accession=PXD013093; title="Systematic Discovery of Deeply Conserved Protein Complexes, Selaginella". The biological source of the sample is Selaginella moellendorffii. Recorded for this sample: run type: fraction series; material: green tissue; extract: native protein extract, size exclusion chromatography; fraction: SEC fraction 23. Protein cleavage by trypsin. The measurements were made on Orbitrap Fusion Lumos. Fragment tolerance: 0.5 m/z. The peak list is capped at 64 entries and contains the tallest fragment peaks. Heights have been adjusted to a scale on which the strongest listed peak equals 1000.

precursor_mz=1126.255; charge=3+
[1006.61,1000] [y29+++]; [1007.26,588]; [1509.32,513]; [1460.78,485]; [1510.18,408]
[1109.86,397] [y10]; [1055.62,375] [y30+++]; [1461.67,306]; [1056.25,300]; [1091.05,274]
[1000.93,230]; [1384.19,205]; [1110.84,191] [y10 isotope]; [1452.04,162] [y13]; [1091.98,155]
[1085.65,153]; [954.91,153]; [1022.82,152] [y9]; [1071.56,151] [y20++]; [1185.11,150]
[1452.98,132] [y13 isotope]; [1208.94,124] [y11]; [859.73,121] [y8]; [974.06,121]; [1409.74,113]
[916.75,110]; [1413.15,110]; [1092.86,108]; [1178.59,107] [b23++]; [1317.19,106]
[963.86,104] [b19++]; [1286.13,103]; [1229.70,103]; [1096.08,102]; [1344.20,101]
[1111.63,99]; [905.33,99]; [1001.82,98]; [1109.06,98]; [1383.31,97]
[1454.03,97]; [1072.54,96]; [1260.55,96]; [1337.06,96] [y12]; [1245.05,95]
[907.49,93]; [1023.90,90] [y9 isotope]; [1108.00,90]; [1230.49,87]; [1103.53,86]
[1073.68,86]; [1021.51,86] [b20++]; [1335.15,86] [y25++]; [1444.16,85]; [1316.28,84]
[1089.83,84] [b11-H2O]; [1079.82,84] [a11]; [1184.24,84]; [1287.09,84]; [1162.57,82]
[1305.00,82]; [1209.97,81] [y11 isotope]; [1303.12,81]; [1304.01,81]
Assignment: VNFPPGPPGFPEGHGIVLLDQVSYSVLLDNAK
Chance of being right: 90%
Mods: none
Formula: C157H238N38O45
Bonds covered: 10 of 31
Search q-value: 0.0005
Stretches of unproven order: V1-N2, P4-P7, P8-E12, G13-L19, S25-K32